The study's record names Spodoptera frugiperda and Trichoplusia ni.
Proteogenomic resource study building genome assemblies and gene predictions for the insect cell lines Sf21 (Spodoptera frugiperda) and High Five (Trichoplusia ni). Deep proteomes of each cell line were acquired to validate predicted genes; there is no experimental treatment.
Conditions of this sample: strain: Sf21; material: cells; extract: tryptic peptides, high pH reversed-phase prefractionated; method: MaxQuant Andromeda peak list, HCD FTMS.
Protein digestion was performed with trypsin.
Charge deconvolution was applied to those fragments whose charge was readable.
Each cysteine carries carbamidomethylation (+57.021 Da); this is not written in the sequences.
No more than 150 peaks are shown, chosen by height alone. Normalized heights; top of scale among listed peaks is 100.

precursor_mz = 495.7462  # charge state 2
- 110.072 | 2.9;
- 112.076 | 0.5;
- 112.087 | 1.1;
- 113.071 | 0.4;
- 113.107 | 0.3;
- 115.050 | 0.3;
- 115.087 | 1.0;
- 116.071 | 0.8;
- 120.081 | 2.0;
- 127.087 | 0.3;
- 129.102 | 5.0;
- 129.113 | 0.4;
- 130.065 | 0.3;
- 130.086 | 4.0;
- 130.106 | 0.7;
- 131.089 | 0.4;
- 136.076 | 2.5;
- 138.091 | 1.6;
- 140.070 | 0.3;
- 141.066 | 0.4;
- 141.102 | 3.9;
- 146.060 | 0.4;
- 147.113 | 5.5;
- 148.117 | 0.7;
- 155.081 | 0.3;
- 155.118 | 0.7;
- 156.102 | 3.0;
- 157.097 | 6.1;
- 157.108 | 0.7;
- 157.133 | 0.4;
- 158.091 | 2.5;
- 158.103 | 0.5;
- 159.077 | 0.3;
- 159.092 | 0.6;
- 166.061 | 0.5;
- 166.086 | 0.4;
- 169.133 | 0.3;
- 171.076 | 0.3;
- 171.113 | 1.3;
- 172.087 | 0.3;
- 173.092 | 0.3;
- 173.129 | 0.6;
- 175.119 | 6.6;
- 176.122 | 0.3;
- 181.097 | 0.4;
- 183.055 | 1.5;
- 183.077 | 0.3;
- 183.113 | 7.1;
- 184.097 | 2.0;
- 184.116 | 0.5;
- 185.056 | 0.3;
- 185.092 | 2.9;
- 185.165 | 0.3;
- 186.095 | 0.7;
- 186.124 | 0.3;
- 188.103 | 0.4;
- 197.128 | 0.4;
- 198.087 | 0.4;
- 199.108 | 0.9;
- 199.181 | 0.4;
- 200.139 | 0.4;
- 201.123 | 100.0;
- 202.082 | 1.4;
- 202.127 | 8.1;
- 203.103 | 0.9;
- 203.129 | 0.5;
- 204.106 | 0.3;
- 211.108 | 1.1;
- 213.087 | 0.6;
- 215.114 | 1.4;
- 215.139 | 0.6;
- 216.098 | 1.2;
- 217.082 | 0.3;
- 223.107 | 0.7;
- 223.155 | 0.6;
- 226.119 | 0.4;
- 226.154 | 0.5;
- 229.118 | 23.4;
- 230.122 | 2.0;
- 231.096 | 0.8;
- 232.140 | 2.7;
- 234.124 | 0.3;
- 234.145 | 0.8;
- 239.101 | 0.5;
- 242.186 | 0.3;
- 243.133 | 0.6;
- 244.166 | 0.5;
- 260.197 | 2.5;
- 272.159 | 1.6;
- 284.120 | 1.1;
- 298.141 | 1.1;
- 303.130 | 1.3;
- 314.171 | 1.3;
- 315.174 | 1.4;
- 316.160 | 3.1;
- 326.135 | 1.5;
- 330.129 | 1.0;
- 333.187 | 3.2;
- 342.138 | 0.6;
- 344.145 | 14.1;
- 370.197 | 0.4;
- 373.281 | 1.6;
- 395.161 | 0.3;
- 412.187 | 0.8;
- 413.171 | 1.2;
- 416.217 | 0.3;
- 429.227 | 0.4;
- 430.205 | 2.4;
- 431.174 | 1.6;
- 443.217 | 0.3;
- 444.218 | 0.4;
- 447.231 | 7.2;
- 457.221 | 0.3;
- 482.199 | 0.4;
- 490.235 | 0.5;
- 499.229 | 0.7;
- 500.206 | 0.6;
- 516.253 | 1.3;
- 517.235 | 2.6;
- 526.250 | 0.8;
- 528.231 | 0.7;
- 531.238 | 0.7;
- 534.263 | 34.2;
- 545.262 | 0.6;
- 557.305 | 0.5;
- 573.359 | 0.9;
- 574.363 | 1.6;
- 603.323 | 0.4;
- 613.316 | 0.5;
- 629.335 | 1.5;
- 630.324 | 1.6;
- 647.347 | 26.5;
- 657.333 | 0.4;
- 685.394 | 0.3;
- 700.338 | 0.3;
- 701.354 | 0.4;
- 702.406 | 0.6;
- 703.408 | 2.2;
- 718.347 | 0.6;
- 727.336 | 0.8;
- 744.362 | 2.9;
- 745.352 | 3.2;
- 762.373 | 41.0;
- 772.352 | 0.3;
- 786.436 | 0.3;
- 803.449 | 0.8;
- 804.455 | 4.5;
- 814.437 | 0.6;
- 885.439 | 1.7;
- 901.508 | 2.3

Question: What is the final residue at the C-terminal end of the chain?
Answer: Arginine, symbol R.

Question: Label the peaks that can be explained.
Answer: y1 = 175.119; y2 = 232.140; y3 = 333.187; y4 = 447.231; y5 = 534.263; y6 = 647.347; y7 = 762.373; b2 = 229.118; b3 = 344.145; y1-H2O = 157.108; y1-NH3 = 158.091; y2-NH3 = 215.114; y3-H2O = 315.174; y3-NH3 = 316.160; y4-NH3 = 430.205; y5-H2O = 516.253; y5-NH3 = 517.235; y6-H2O = 629.335; y6-NH3 = 630.324; y7-H2O = 744.362; y7-NH3 = 745.352; b2-H2O = 211.108; b3-H2O = 326.135; b5-H2O = 526.250; a2 = 201.123; TG-H2O internal = 141.066; TG internal = 159.077; NT-CO internal = 188.103; NT-H2O internal = 198.087; SN internal = 202.082; NT internal = 216.098; SNT internal = 303.130; LSNT internal = 416.217; Imm-R-NH3 = 112.087; Imm-R = 129.113; y1-NH3 M+1 = 159.092; y1 M+1 = 176.122; a2 M+1 = 202.127; a2 M+2 = 203.129; b2 M+1 = 230.122

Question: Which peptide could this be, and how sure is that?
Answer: DLDLSNTGR, 0.99

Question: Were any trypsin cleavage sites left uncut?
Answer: None were missed.

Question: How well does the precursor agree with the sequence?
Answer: The theoretical m/z is 495.7462, which gives an error of +0.1 ppm.

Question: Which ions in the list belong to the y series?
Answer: y1, y2, y3, y4, y5, y6 and y7.